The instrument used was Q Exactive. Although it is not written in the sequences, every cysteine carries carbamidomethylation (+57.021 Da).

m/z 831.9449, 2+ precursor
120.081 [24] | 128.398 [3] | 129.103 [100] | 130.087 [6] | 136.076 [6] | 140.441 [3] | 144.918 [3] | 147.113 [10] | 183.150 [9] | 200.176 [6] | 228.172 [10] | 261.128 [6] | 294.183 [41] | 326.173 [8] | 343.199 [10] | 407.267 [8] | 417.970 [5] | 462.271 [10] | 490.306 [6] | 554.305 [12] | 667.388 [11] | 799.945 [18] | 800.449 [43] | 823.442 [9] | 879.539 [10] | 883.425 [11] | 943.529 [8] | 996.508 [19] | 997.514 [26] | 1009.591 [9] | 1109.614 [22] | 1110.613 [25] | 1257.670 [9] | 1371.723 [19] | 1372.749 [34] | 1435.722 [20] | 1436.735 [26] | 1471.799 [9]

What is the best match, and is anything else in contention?
KVDFTEYLLM(ox)IFK
Confidence: confident, 99%
Could also be: none

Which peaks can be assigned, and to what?
y1 147.113, y2 294.183, y3 407.267, y4 554.305, y5 667.388, y7 943.529, y11 1435.722, b2 228.172, b3 343.199, b7 883.425, b8 996.508, y1-H2O 129.103, y1-NH3 130.087, y4-CH4SO 490.306, y7-CH4SO 879.539, y11-CH4SO 1371.723, b3-NH3 326.173, a2 200.176, prec-CH4SO^2 799.945, prec-NH3^2 823.442, immonium F 120.081, immonium Y 136.076, y11 iso1 1436.735